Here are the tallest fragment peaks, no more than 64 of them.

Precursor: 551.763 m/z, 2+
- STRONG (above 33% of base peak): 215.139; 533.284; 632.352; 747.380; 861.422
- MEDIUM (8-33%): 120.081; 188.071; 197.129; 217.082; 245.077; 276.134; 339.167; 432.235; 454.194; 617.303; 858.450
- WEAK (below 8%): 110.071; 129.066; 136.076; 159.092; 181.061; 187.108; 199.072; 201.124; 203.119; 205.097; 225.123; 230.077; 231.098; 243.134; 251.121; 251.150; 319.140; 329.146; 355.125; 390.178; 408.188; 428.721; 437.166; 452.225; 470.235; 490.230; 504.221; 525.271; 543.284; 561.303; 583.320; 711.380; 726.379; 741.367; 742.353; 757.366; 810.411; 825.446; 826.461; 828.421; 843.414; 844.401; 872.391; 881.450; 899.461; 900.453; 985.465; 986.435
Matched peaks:
  470.235 y4
  583.320 y5
  711.380 y6
  858.450 y7
  245.077 b2
  452.225 y4-H2O
  217.082 a2
  110.071 immonium H
  120.081 immonium F
Candidate peptides:
1) DEFQLHTNV, good
Modifications: none
Theoretical neutral mass: 1101.5091 Da
Share of listed intensity explained: 14%
Cleavages seen: 4 of 8
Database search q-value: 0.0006
Observed mass: 1101.511 Da
Another precursor seems to contribute: EINDVTRAW (2+), giving y1 205.097, b2 243.134, y2 276.134, y3 432.235, y4 533.284, y5 632.352, y6 747.380, b7 828.421, y7 861.422, b8 899.461

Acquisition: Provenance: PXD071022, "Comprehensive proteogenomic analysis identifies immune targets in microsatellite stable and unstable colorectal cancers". The origin of the sample is Homo sapiens. Experimental condition: material: primary tumor tissue (large intestine); clinical group: colorectal adenocarcinoma; extract: HLA class I peptides (W6/32 immunoprecipitation). Was there a digestion step? No, the peptides were measured without protease treatment. The data come from Orbitrap Ascend.